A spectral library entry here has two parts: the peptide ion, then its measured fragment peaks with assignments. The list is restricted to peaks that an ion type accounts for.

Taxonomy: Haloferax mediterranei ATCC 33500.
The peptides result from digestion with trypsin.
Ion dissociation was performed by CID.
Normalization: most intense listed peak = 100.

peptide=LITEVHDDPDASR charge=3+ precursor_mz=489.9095
- 70.064	8 <imm. P>
- 86.096	100 <imm. L/I>
- 110.071	10 <imm. H>
- 158.090	4 <y1-NH3>
- 175.119	3 <y1>
- 199.180	58 <a2>
- 203.104	6 <internal TE-CO>
- 215.138	3 <internal IT>
- 227.175	29 <b2>
- 231.097	9 <internal TE>
- 315.178	4 <y3-H2O>
- 333.187	7 <y3>
- 456.697	19 <y8(2+)>
- 506.223	15 <y9(2+)>
- 545.265	17 <y5>
- 612.273	4 <y11-H2O(2+)>
- 621.271	86 <y11(2+)>
- 677.813	14 <y12(2+)>
- 775.312	6 <y7>
- 912.382	5 <y8>
Probability: 0.99

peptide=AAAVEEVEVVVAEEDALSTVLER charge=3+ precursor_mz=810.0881
- 72.079	92 <imm. V>
- 86.096	81 <imm. L/I>
- 201.087	62 <internal AE>
- 214.118	89 <b3>
- 313.187	25 <b4>
- 417.242	23 <y3>
- 427.253	28 <internal VEVV>
- 516.318	22 <y4>
- 571.273	36 <b6>
- 617.363	41 <y5>
- 670.340	30 <b7>
- 704.395	100 <y6>
- 799.383	33 <b8>
- 898.448	39 <b9>
- 997.511	62 <b10>
- 1132.582	22 <y10>
Probability: 0.99

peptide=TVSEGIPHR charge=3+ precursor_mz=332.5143
- 72.079	14 <imm. V>
- 74.060	40 <a1>
- 86.096	100 <imm. L/I>
- 102.054	12 <imm. E>
- 173.127	72 <a2>
- 175.118	27 <y1>
- 189.086	27 <internal SE-CO>
- 205.117	12 <y3(2+)>
- 217.081	42 <internal SE>
- 270.149	10 <b3-H2O>
- 274.102	25 <internal SEG>
- 312.177	10 <y2>
- 387.187	11 <internal SEGI>
- 398.202	9 <y7(2+)>
- 409.232	46 <y3>
- 579.338	44 <y5>
- 708.375	21 <y6>
Probability: 0.99

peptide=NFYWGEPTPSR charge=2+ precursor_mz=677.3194
- 136.074	38 <imm. Y>
- 234.122	100 <a2>
- 262.118	32 <b2>
- 350.150	24 <internal YW>
- 359.201	13 <y3>
- 373.152	16 <internal WGE>
- 425.181	76 <b3>
- 456.708	13 <y8-NH3(2+)>
- 557.306	66 <y5>
- 611.261	13 <b4>
- 686.355	21 <y6>
- 743.367	76 <y7>
- 929.449	47 <y8>
- 1092.515	17 <y9>
Probability: 0.99